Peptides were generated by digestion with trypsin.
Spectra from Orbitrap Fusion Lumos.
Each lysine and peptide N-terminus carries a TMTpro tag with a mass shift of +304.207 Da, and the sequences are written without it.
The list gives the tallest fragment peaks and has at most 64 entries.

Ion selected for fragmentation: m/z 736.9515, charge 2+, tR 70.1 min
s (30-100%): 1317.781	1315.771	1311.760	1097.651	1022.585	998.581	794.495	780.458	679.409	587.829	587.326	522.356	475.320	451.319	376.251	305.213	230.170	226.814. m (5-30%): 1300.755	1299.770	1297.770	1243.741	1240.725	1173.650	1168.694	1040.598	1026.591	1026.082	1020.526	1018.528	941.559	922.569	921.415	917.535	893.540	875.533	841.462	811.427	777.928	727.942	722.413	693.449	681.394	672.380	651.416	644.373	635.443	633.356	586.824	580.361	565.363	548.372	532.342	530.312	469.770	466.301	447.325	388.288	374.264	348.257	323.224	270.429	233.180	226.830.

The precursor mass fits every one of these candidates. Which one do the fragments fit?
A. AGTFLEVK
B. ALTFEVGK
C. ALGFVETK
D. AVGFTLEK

AVGFTLEK, option D.

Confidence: 0.99
Annotated peaks:
  451.319 y_1
  376.251 b_1
  305.213 intact tag
  998.581 y_6
  475.320 b_2
  1097.651 y_7
  794.495 y_4
  1022.585 b_7
  780.458 b_5
  679.409 b_4
  580.361 y_2
  893.540 b_6
  693.449 y_3
  532.342 b_3
  348.257 a_1
  941.559 y_5
  875.533 b_6-H2O
  651.416 a_4
  727.942 prec-H2O 2+
  447.325 a_2